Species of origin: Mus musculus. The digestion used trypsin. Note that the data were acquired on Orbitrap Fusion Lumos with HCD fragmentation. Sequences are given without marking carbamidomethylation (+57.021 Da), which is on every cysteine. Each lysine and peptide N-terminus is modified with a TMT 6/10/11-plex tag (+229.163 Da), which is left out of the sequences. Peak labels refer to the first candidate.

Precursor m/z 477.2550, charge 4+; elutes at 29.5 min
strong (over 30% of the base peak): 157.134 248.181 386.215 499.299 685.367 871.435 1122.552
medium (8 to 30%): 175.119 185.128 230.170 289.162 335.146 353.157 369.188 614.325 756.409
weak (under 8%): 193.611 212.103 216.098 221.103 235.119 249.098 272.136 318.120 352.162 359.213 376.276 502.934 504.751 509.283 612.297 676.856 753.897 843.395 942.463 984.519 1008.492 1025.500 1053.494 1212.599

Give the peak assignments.
y1: 175.119
y2: 289.162
y3: 386.215
y3 2+: 193.611
y4: 499.299
y5: 614.325
y7: 843.395
y8: 942.463
y2-NH3: 272.136
y3-NH3: 369.188
y9-H2O: 1025.500
y10-H2O: 1122.552
int SQH-H2O: 335.146
int SQH: 353.157
whole tag: 230.170

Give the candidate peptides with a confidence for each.
ALSQHPTVNDDLPNR
How sure: secure, 99%
Also possible: none close

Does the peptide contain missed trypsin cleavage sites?
No.

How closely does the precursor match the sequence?
m/z calculated: 477.2550. Resulting error: +0.1 ppm.